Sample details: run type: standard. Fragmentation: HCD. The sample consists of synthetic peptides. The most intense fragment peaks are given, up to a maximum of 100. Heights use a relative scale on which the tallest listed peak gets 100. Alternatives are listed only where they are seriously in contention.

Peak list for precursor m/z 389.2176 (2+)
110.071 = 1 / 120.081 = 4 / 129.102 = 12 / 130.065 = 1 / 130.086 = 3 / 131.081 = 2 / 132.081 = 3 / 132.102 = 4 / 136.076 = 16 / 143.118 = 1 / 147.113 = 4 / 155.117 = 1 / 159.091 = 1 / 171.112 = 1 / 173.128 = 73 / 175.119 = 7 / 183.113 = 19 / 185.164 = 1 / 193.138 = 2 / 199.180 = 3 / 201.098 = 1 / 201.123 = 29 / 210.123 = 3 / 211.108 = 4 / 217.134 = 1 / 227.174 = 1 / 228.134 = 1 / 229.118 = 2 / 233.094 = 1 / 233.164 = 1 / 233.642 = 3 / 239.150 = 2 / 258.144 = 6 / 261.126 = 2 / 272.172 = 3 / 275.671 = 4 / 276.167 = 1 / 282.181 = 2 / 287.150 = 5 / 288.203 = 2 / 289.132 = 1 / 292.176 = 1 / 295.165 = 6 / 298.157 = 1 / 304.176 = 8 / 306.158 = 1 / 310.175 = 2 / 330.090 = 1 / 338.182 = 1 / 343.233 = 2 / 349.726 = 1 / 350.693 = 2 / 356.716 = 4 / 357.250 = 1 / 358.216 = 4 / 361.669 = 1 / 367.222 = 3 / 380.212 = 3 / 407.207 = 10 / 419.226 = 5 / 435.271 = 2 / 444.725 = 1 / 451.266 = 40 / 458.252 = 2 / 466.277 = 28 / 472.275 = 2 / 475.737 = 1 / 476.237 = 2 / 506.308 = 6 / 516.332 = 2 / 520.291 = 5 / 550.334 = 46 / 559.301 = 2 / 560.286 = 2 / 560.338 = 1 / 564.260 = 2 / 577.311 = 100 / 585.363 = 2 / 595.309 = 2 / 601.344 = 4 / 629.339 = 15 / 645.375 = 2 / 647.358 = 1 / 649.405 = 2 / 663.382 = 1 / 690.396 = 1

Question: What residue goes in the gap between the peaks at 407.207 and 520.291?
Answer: Gap of 113.084 observed, consistent with residue mass 113.084 for leucine or isoleucine (L/I).

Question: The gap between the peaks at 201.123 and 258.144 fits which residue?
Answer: Difference 57.021, in line with glycine (G) (residue mass 57.021).

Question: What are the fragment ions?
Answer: int LG-CO 143.118, int LG 171.112, a2 173.128, y1 175.119, b2-H2O 183.113, b2 201.123, int TM 233.094, b3 258.144, y2-NH3 289.132, y2 306.158, precursor-H2O 2+ 380.212, y3 407.207, b5 472.275, y4 520.291, y5-H2O 559.301, y5-NH3 560.286, y5 577.311, y6 690.396

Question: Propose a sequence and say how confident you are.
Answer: SLGLTMR (prob. 99%)

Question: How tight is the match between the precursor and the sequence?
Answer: By calculation the m/z is 389.2180, which means an error of -1.0 ppm.

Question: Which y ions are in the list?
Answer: y1, y2, y3, y4, y5 and y6.

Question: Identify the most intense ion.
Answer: That peak, m/z 577.311, is y5: the last 5 residues (GLTMR), charge 1+.